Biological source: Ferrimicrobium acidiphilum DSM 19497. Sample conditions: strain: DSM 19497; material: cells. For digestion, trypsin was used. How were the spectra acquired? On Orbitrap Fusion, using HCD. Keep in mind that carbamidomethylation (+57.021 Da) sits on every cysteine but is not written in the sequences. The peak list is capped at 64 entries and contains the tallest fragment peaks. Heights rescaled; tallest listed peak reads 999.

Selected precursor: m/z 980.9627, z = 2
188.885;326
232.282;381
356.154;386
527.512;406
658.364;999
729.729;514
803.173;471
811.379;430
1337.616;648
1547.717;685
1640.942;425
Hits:
- QTLAGVDEEESGSPPVM[+15.9949]AK 0.60
Precursor neutral mass: 1959.911 Da
Peaks accounted for: 658.364 -> y6 | 1547.717 -> y15